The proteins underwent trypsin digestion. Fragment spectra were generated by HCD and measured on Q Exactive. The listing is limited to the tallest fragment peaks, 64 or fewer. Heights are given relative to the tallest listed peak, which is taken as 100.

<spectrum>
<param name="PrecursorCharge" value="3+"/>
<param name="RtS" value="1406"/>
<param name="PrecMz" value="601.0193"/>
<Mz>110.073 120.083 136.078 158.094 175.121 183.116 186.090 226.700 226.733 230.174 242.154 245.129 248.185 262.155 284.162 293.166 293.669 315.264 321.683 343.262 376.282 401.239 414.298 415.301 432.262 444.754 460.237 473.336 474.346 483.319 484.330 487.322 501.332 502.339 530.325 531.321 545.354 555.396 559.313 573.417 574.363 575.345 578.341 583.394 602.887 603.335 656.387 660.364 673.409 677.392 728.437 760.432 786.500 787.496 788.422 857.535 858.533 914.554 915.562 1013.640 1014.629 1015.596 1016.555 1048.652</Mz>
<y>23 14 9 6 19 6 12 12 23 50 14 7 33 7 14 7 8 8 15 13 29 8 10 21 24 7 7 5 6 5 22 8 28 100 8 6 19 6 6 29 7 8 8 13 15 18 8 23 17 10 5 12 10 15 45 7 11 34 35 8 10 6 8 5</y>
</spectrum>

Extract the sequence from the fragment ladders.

Precursor m/z = 601.0193, charge = 3+, neutral mass = 1800.036 Da.

y ions: C-terminus first, starting mass water plus a proton (19.018):
y1 175.121: +156.103 = R
y2 262.155: +87.034 = S
y4 432.262: +170.107 = a gap, perhaps A + V, or G + L/I
y5 545.354: +113.092 = L/I
y6 673.409: +128.055 = Q
y7 786.500: +113.091 = L/I
y8 857.535: +71.035 = A
y9 914.554: +57.019 = G
y10 1013.640: +99.086 = V
The whole peptide (MH+) lies 787.40 above the last y ion, matching residues not identified by this step

The b ions, taken from the N-terminus, build up from a proton (1.007):
b(n) 401.239: +400.232 = a gap, perhaps G + N, after taking off the terminal +229.16
b(n) 603.335: +202.096 = a gap, perhaps A + M, or T + T
b(n) 660.364: +57.029 = G
b(n) 788.422: +128.058 = Q

Combined: [400.232][202.096]GQVGALQL[170.107]SR. These steps give only the mass of each gap. Any L could be I.

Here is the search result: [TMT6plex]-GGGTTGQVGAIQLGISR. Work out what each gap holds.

[TMT6plex]-GGG weighs 400.227, for the gap of 400.232.
TT weighs 202.095, for the gap of 202.096.
GI weighs 170.106, for the gap of 170.107.
Peptide mass: 1800.006 Da (calculated).

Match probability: 99%
Ions assigned: 230.174 = intact tag, 788.422 = b(7), 915.562 = y(9) 13C, 914.554 = y(9), 432.262 = y(4), 660.364 = b(6), 545.354 = y(5), 175.121 = y(1), 603.335 = b(5), 673.409 = y(6), 242.154 = internal GAI, 760.432 = a(7), 786.500 = y(7), 1014.629 = y(10) 13C, 575.345 = a(5), 401.239 = b(3), 656.387 = y(6)-NH3, 1013.640 = y(10), 245.129 = y(2)-NH3, 262.155 = y(2), 857.535 = y(8), 158.094 = y(1)-NH3